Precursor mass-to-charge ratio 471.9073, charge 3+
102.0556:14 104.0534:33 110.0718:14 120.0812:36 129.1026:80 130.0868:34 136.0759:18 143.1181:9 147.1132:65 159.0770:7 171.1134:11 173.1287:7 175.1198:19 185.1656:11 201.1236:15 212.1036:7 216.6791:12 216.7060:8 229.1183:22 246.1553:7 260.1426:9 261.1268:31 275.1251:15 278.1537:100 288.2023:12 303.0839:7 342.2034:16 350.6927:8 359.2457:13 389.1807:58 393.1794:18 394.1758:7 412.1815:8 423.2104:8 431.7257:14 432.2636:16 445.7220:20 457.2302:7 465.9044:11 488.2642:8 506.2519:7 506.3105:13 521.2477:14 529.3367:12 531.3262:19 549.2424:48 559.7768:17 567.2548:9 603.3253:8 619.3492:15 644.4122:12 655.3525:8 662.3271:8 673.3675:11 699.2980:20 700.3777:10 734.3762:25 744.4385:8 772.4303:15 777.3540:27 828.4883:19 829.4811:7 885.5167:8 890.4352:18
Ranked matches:
  EGKDHLDLLDMK	0.99
Chemical formula: C60H100N16O21S | Monoisotopic mass: 1412.6970 Da | Precursor mass error: +2.2 ppm | Explained intensity: 64% | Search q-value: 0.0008 | From protein: Reticulon-3 (RTN3, O95197) | Residues: 117-128 | Species: Homo sapiens
Assigned peaks:
102.0556: a1
104.0534: immonium M
110.0718: immonium H
129.1026: y1-18
130.0868: y1-17
147.1132: y1
159.0770: a2
201.1236: int LD-28
229.1183: int LD
260.1426: y2-18
261.1268: y2-17
275.1251: b5-18^2
278.1537: y2
342.2034: int LDL
389.1807: b7-18^2
393.1794: y3
412.1815: b4-18
445.7220: b8-18^2
457.2302: int DLLD
465.9044: precursor-18^3
549.2424: b5-18
559.7768: b10-18^2
567.2548: b5
619.3492: y5
662.3271: b6-18
734.3762: y6
777.3540: b7-18
890.4352: b8-18
Probable co-eluting peptide: RLQTSSVLVSGLR [z=3] - y1 175.1198, y2 288.2023, y5 531.3262, y6 644.4122, b6 673.3675, b7 772.4303, b8 885.5167

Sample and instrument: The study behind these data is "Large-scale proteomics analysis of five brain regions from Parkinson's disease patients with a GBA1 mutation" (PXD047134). Sample: Homo sapiens. The sample: material: brain tissue; clinical group: idiopathic Parkinson's disease. The proteins underwent trypsin digestion. Instrument = Q Exactive HF; fragmentation = HCD.